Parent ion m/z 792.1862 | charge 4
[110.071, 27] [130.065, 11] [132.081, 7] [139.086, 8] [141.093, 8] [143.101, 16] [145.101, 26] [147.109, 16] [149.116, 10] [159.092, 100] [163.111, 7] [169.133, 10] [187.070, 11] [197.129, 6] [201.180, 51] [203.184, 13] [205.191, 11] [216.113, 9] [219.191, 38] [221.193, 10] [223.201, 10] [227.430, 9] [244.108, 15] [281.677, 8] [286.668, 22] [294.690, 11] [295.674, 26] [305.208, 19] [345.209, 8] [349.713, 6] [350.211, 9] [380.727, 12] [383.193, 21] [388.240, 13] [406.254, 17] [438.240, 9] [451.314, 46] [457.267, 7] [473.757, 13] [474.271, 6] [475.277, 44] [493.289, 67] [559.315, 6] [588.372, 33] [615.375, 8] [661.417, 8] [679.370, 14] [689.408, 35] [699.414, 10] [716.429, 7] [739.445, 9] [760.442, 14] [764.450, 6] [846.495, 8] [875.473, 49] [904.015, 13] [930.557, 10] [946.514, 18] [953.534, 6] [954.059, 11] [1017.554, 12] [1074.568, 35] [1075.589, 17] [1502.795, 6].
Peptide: [iTRAQ8plex]-TSPVADAAGWVDVDK[iTRAQ8plex]DTLQHK[iTRAQ8plex] (prob. 0.99)
Modified residues: an iTRAQ 8-plex tag on the N-terminus, an iTRAQ 8-plex tag on K15 and an iTRAQ 8-plex tag on K21
Chemical formula: C119[13C]21H225N36[15N]3O43
Monoisotopic mass: 3164.7234 Da
Mass error: -2.4 ppm
Explained intensity: 61%
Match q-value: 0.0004
Organism: Capra hircus
Interpreted peaks:
451.31: y_1
588.37: y_2
294.69: y_2++
716.43: y_3
930.56: y_5
739.45: y_7++
846.50: y_9++
904.02: y_10++
953.53: y_11++
406.25: b_1
493.29: b_2
689.41: b_4
760.44: b_5
875.47: b_6
946.51: b_7
1017.55: b_8
1074.57: b_9
699.41: y_3-NH3
350.21: y_3-NH3++
457.27: y_5-NH3++
475.28: b_2-H2O
661.42: a_4
169.13: internal PV-CO
187.07: internal AD
197.13: internal PV
216.11: internal GW-CO
244.11: internal GW
383.19: internal PVAD
110.07: immonium H
159.09: immonium W
305.21: whole tag

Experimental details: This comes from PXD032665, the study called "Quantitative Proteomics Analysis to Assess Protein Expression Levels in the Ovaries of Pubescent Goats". Material from Capra hircus was analysed. The digestion used trypsin. Instrument for these spectra: Q Exactive HF.